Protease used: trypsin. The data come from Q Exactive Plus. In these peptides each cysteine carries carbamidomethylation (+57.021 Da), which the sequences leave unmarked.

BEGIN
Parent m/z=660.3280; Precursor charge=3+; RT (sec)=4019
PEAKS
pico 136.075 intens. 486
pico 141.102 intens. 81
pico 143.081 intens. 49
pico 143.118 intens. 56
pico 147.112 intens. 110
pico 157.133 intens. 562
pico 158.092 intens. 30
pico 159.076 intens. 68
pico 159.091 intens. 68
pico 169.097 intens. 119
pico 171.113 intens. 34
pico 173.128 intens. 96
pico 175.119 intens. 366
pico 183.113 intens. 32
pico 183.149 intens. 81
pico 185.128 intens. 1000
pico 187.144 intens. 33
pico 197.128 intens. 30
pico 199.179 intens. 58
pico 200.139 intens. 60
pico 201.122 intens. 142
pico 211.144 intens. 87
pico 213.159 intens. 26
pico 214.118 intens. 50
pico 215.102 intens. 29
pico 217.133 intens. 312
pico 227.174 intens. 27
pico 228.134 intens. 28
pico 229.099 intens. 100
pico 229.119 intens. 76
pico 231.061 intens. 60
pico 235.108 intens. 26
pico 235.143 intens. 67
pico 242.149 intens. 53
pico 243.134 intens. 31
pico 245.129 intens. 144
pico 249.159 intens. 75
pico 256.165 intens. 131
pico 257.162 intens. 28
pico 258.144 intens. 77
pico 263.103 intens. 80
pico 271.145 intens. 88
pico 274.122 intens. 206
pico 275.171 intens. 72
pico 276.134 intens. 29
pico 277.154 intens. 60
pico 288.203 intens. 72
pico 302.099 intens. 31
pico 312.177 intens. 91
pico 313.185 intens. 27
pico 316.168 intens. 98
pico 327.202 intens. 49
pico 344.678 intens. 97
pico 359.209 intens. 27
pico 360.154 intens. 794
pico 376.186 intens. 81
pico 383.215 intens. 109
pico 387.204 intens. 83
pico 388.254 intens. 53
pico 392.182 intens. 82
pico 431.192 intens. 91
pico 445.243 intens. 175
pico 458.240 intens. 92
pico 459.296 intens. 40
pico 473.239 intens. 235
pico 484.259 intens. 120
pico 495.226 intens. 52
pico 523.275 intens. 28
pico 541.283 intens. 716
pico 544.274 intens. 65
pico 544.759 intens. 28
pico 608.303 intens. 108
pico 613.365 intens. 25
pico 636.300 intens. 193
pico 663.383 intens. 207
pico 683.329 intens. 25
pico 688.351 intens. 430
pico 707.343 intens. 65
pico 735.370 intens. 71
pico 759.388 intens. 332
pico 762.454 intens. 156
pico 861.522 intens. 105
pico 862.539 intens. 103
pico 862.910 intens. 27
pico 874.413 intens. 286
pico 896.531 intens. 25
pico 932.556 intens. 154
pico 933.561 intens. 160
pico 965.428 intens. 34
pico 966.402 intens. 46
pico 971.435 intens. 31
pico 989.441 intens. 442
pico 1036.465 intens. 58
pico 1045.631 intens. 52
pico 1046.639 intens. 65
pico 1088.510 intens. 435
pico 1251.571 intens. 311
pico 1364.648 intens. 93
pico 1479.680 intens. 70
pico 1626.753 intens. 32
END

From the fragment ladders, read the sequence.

From precursor m/z 660.3280 and charge 3+, the neutral mass comes to 1977.962 Da.

y series from the C-terminal end, starting value H2O + H+ (19.018):
y1 175.119: +156.101 = R
y2 312.177: +137.058 = H
y3 383.215: +71.038 = A
y4 484.259: +101.044 = T
y5 541.283: +57.024 = G
y6 688.351: +147.068 = F
y7 759.388: +71.037 = A
y8 874.413: +115.025 = D
y9 989.441: +115.028 = a mass that would fit D
y10 1088.510: +99.069 = V
y11 1251.571: +163.061 = Y
y12 1364.648: +113.077 = L/I
y13 1479.680: +115.032 = D
y14 1626.753: +147.073 = F
The last y ion falls 352.22 short of MH+, which corresponds to an unresolved gap

b series, read from the N-terminus, starting from a proton (1.007):
b2 185.128: +184.121 = a gap consistent with A + L/I
b3 256.165: +71.037 = A

Given the precursor mass, the b ion at 256.165 and the y ion at 1626.753 break bonds that are 97.06 apart: P

Putting the steps together: (184.121 Da)APFDLYV(115.028 Da)DAFGTAHR. This is not a full sequence. L is written for L/I.

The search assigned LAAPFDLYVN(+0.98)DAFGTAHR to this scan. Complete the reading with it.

Gap 184.121 -> LA (184.121)
Gap 115.028 -> N(+0.98) (115.027)
Whole peptide: calculated 1977.958 Da, measured 1977.962.

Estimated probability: 99%
Peak assignments: 175.12 -> y1, 312.18 -> y2, 383.22 -> y3, 484.26 -> y4, 541.28 -> y5, 271.15 -> y5^2, 688.35 -> y6, 344.68 -> y6^2, 759.39 -> y7, 874.41 -> y8, 989.44 -> y9, 495.23 -> y9^2, 1088.51 -> y10, 544.76 -> y10^2, 1251.57 -> y11, 1364.65 -> y12, 1479.68 -> y13, 1626.75 -> y14, 185.13 -> b2, 256.17 -> b3, 158.09 -> y1-NH3, 523.28 -> y5-H2O, 971.44 -> y9-H2O, 157.13 -> a2, 141.10 -> int AP-CO, 143.08 -> int AA, 159.08 -> int GT, 169.10 -> int AP, 201.12 -> int DL-CO, 215.10 -> int VN(+0.98), 217.13 -> int PF-CO, 229.12 -> int DL, 231.06 -> int N(+0.98)D, 235.11 -> int FD-CO, 245.13 -> int PF, 249.16 -> int LY-CO, 263.10 -> int FD, 276.13 -> int AFG, 277.15 -> int LY, 302.10 -> int N(+0.98)DA, 316.17 -> int APF, 360.15 -> int PFD, 376.19 -> int FDL, 387.20 -> int AAPF, 392.18 -> int DLY, 431.19 -> int APFD, 473.24 -> int PFDL, 636.30 -> int PFDLY, 735.37 -> int PFDLYV, 136.08 -> Y immonium